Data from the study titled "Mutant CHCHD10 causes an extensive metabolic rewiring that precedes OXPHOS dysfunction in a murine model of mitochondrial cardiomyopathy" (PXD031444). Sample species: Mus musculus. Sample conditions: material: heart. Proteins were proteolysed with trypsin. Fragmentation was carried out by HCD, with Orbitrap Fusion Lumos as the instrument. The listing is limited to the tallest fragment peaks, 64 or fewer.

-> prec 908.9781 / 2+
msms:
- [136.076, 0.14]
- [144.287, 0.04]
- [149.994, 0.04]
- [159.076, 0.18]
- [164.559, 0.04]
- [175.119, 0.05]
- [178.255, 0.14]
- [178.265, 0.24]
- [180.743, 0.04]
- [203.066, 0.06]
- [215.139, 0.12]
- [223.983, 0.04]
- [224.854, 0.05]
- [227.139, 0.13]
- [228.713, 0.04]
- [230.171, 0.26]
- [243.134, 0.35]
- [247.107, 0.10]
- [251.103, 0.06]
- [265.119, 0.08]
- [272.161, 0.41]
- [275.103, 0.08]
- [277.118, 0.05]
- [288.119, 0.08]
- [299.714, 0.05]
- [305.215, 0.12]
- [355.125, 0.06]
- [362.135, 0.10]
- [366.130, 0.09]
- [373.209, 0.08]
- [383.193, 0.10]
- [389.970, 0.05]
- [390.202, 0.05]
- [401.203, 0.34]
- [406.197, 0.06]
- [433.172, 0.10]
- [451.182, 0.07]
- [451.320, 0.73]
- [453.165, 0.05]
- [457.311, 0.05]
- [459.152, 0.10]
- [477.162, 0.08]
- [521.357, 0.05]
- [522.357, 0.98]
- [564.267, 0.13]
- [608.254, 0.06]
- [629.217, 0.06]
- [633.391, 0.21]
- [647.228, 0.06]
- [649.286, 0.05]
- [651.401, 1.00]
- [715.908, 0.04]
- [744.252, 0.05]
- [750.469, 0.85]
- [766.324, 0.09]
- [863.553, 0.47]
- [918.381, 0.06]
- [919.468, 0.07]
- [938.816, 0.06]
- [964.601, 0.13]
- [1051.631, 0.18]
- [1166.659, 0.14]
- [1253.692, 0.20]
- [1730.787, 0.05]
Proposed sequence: SAIEYSDSTLVEAK[TMTpro]
Match confidence: secure, 99%
Alternative assignments: none in contention
Mods: a TMTpro tag on K14
Calculated mass: 1815.9427 Da
Error: -0.6 ppm
Intensity explained: 72%
Bond coverage: 12 of 13
Species: Mus musculus
Precursor neutral mass: 1815.942 Da
Ions assigned: 451.320 -> y1 +K[TMTpro] | 522.357 -> y2 +A | 651.401 -> y3 +E | 750.469 -> y4 +V | 863.553 -> y5 +L | 964.601 -> y6 +T | 1051.631 -> y7 +S | 1166.659 -> y8 +D | 1253.692 -> y9 +S | 159.076 -> b2 +SA | 272.161 -> b3 +I | 401.203 -> b4 +E | 564.267 -> b5 +Y | 766.324 -> b7 +SD | 633.391 -> y3-H2O | 383.193 -> b4-H2O | 373.209 -> a4 | 203.066 -> int(SD) | 215.139 -> int(TL) | 243.134 -> int(IE) | 251.103 -> int(YS) | 366.130 -> int(YSD) | 406.197 -> int(IEY) | 453.165 -> int(YSDS) | 136.076 -> Y immonium | 305.215 -> tag ion